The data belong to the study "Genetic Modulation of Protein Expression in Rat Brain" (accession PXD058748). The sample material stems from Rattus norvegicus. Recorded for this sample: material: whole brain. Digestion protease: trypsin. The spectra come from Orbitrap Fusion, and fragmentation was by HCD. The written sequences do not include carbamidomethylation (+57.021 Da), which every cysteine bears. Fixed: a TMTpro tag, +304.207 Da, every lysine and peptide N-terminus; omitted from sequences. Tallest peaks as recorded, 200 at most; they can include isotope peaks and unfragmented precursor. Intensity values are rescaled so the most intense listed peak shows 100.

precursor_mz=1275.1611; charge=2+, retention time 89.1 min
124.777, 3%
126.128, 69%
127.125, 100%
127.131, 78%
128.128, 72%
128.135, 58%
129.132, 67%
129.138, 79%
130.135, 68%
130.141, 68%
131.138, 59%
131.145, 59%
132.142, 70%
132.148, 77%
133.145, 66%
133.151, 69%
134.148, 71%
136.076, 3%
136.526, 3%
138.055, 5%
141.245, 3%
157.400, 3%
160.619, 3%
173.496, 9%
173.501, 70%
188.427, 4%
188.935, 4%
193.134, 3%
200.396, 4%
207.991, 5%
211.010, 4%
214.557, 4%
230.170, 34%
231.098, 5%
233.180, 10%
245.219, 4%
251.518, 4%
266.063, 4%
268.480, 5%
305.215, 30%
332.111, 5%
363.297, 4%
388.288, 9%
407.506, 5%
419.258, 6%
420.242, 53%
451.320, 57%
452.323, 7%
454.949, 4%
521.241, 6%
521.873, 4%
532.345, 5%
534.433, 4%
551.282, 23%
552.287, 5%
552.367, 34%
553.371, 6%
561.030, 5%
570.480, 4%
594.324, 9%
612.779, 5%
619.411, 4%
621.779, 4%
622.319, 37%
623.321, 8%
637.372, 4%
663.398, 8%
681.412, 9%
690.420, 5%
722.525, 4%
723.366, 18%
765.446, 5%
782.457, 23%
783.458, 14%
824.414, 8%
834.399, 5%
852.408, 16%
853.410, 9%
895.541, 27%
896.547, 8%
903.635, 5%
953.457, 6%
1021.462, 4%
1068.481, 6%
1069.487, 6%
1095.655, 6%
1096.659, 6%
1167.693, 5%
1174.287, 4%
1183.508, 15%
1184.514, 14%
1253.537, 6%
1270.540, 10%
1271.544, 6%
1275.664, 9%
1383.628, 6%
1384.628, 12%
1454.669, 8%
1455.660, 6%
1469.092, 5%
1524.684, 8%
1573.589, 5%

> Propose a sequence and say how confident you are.
#1 DMATETDDSLASILTETK | 99%

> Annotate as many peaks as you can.
127.125 [reporter]; 129.138 [reporter]; 127.131 [reporter]; 132.148 [reporter]; 128.128 [reporter]; 134.148 [reporter]; 132.142 [reporter]; 126.128 [reporter]; 133.151 [reporter]; 130.135 [reporter]; 130.141 [reporter]; 129.132 [reporter]; 133.145 [reporter]; 131.145 [reporter]; 131.138 [reporter]; 128.135 [reporter]; 451.320 [y1]; 420.242 [b1]; 622.319 [b3]; 552.367 [y2]; 305.215 [cleaved tag]; 895.541 [y5]; 551.282 [b2]; 782.457 [y4]; 723.366 [b4]; 852.408 [b5]; 1183.508 [b8]; 1184.514 [b8+i]; 783.458 [y4+i]; 1270.540 [b9]; 681.412 [y3]; 594.324 [a3]; 853.410 [b5+i]; 1454.669 [b11]; 824.414 [a5]; 663.398 [y3-H2O]; 896.547 [y5+i]; 623.321 [b3+i]; 452.323 [y1+i]; 553.371 [y2+i]; 1455.660 [b11+i]; 1069.487 [b7+i]; 1068.481 [b7]; 1271.544 [b9+i]; 1096.659 [y7+i]; 953.457 [b6]; 1095.655 [y7]; 1383.628 [b10]; 231.098 [internal TE]; 552.287 [b2+i]; 332.111 [internal TDD]; 834.399 [b5-H2O]

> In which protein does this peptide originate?
Tudor and KH domain-containing protein (Tdrkh, A6K2Q7), residues 511 to 528.